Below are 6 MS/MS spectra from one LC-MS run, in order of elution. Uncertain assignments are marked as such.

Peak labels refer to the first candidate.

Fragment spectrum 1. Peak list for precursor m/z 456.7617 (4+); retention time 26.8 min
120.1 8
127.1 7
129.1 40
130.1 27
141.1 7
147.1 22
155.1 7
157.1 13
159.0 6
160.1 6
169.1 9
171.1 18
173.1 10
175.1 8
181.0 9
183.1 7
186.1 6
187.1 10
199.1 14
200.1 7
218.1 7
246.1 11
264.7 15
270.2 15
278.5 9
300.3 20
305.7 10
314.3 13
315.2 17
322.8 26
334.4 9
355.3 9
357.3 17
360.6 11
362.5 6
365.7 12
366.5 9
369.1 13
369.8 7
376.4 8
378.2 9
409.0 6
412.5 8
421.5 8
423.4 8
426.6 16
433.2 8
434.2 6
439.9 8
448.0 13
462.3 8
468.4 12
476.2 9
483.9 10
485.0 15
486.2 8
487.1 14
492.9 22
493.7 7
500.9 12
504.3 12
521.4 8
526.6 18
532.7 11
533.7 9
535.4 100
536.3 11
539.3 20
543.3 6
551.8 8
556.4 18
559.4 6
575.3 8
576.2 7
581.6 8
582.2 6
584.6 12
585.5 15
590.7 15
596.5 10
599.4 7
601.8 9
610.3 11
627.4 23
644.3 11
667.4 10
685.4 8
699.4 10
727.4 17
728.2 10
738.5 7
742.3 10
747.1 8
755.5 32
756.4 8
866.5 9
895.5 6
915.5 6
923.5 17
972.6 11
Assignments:
120.1: immonium F
129.1: y1-H2O
147.1: y1
218.1: y2
314.3: b6²⁺
315.2: y3
378.2: b7²⁺
487.1: y9²⁺
535.4: y10²⁺
556.4: b5
610.3: b6-NH3
627.4: b6
727.4: a7
755.5: b7 or b14²⁺
915.5: y8
972.6: y9
Interpretation: KRAEAAQPGSFRPLPAK (98%)
Modified residues: none
Intensity explained: 28%
Bonds covered: 8 of 16

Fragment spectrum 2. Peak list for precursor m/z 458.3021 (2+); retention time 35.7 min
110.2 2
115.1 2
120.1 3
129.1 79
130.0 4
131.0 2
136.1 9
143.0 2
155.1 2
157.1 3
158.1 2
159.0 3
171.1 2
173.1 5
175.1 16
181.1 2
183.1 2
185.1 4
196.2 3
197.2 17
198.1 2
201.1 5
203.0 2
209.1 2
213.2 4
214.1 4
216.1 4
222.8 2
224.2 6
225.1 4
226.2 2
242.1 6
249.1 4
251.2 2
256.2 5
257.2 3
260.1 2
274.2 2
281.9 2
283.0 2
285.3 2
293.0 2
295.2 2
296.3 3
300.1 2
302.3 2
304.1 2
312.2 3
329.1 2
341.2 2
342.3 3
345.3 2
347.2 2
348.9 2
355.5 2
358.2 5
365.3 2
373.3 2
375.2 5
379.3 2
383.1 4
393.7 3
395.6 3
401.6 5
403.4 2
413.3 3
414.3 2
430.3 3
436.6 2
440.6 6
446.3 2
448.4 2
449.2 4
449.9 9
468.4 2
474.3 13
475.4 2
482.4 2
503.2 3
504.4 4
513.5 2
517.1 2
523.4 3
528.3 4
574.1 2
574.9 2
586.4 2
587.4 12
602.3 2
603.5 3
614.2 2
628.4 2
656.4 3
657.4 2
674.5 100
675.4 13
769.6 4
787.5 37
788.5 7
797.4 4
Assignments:
157.1: y1-H2O
175.1: y1
214.1: a2
224.2: b2-H2O
242.1: b2
256.2: y2-H2O
274.2: y2
312.2: b3-NH3
358.2: y3-NH3
375.2: y3
474.3: y4
475.4: y4 iso1
523.4: b5-H2O
587.4: y5
656.4: y6-H2O
674.5: y6
675.4: y6 iso1
787.5: y7
788.5: y7 iso1
Interpretation: KISIVTVR (99%)
Modified residues: none
Intensity explained: 44%
Bonds covered: 7 of 7

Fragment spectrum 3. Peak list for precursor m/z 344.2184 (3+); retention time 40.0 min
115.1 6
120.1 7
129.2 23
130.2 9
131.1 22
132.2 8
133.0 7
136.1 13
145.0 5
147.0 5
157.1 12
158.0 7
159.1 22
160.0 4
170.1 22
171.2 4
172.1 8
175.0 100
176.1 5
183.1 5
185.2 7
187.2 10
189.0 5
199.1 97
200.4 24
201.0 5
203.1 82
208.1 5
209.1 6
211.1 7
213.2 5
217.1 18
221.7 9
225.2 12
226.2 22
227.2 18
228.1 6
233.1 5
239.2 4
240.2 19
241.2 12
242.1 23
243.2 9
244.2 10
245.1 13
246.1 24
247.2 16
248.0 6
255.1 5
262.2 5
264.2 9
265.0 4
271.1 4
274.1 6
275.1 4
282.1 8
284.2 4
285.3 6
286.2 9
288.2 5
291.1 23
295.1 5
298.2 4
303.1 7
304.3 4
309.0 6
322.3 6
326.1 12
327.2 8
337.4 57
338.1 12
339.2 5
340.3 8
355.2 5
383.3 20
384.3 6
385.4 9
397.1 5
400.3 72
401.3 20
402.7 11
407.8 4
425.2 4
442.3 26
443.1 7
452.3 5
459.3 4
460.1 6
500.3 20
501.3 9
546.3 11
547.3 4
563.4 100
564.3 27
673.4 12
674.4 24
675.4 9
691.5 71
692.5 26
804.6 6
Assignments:
136.1: immonium Y
157.1: y1-H2O
175.0: y1
199.1: a2
282.1: y4²⁺
286.2: y2-NH3
303.1: y2
322.3: b3-H2O
340.3: b3
383.3: y3-NH3
384.3: y3-NH3 iso1
400.3: y3
401.3: y3 iso1
402.7: y6²⁺
459.3: y7²⁺
563.4: y4
564.3: y4 iso1
691.5: y5
692.5: y5 iso1
804.6: y6
Interpretation: ILIQYPKR (90%); LLIQYPKR (10%)
Modified residues: none
Intensity explained: 41%
Bonds covered: 7 of 7

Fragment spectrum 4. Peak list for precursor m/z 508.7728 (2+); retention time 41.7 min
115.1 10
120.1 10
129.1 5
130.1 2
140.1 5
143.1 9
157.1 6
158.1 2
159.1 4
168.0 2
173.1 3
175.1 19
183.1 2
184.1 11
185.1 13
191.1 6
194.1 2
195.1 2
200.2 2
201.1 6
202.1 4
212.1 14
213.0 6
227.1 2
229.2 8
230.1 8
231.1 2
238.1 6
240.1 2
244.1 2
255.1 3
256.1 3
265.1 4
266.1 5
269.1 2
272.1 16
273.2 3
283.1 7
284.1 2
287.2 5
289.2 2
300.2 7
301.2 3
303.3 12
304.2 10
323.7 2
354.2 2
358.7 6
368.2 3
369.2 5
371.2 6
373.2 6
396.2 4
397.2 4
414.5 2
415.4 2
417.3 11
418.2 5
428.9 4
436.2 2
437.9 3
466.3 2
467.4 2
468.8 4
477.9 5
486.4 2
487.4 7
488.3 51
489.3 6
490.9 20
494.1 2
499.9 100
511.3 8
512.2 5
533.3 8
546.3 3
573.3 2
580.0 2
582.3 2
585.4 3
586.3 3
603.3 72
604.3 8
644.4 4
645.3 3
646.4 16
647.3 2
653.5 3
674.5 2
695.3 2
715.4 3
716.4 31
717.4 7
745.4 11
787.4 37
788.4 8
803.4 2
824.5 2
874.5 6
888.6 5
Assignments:
157.1: y1-H2O
175.1: y1
212.1: b2-H2O
230.1: b2
283.1: b3-H2O
304.2: y2
396.2: b4-H2O
417.3: y3
488.3: y4
489.3: y4 iso1
499.9: parent-H2O²⁺
511.3: b5-H2O
582.3: b6-H2O
585.4: y5-H2O
603.3: y5
604.3: y5 iso1
695.3: b7-H2O
716.4: y6
717.4: y6 iso1
787.4: y7
788.4: y7 iso1
824.5: b8-H2O
888.6: y8
Interpretation: QTALDAIER (99%)
Modified residues: none
Intensity explained: 53%
Bonds covered: 8 of 8

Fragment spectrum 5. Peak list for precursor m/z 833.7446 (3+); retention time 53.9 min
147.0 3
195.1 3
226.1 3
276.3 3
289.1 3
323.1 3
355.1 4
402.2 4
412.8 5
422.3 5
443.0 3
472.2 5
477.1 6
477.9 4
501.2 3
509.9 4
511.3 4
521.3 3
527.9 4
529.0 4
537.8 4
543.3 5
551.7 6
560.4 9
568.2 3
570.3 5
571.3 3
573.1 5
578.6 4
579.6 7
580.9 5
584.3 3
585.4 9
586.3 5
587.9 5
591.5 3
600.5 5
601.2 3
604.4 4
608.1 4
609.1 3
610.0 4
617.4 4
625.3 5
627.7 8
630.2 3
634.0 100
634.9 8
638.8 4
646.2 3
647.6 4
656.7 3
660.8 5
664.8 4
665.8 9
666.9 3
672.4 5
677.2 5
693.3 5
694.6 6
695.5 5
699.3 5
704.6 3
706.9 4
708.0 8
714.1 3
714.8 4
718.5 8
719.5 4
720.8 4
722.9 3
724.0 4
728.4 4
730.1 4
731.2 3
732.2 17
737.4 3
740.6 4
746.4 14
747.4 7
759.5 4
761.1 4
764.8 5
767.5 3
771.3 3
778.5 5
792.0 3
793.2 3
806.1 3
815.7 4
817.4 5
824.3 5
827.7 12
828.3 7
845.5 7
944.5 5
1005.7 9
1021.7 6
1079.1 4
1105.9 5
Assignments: none made
Interpretation: not identified

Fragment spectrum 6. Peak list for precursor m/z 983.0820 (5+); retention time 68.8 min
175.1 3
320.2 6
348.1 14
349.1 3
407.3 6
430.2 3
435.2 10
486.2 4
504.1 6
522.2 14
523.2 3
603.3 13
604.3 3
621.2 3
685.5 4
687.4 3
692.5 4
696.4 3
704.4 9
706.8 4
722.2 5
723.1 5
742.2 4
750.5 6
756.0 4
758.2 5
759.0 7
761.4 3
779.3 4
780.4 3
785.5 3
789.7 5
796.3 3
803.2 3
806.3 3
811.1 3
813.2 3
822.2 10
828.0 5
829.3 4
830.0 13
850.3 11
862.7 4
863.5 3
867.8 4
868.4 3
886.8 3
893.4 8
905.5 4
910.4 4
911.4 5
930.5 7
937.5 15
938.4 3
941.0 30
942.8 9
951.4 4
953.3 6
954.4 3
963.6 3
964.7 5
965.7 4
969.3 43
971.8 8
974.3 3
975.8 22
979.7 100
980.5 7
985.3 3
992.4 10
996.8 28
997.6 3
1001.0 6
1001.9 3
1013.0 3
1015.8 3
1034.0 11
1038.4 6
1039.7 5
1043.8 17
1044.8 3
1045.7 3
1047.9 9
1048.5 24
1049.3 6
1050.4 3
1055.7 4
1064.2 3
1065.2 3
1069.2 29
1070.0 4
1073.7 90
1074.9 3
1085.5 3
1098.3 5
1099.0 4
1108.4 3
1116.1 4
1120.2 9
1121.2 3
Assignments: none made
Interpretation: no peptide assigned

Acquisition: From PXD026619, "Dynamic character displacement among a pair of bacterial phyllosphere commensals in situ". The study covers Rhizobium sp. Leaf68 and Sphingomonas sp. Leaf257. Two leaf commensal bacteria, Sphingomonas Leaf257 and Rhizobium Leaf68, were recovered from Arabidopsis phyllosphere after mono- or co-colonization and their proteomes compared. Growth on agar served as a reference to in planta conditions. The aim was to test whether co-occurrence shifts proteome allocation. The sample was digested using trypsin. Tandem mass spectra were obtained on Orbitrap Fusion by means of HCD fragmentation. MS2 resolution: low (0.5 m/z tolerance).